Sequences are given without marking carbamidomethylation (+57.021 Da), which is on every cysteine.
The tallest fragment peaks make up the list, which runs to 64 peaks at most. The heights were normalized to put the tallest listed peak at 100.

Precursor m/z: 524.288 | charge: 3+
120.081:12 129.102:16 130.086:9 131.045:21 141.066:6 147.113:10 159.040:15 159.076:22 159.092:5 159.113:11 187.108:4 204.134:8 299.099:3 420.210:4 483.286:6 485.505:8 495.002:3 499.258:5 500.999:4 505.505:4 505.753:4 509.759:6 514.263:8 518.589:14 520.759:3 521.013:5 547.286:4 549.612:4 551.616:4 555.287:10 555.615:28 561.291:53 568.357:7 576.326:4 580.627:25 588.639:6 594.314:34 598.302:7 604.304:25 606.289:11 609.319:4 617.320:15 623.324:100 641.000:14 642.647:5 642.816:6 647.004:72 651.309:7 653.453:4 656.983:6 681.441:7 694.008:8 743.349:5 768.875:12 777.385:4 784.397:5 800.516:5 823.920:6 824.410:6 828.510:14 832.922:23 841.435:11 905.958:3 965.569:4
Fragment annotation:
* 147.113 = y1
* 204.134 = y2
* 420.210 = y4
* 606.289 = y5
* 743.349 = y6
* 568.357 = b5
* 681.441 = b6
* 828.510 = b7
* 965.569 = b8
* 483.286 = b8²⁺
* 576.326 = b9²⁺
* 129.102 = y1-H2O
* 130.086 = y1-NH3
* 187.108 = y2-NH3
* 800.516 = a7
* 120.081 = Imm-F
* 159.092 = Imm-W
Likeliest peptide: QGRILLFHWSEGK (probable)
Theoretical neutral mass: 1569.8416 Da
Bonds covered: 7 of 12
Organism: Trichoplusia ni
Measured neutral mass: 1569.842 Da

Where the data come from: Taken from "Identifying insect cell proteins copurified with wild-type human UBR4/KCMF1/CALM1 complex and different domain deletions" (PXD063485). Sample organism: Trichoplusia ni. Sample conditions: strain: High Five cells; material: purified recombinant human UBR4/KCMF1/CALM1 complex with copurified insect proteins; extract: HisTrap affinity and size-exclusion purification. Proteins were digested with trypsin. The spectra come from Orbitrap Exploris 480, and fragmentation was by HCD.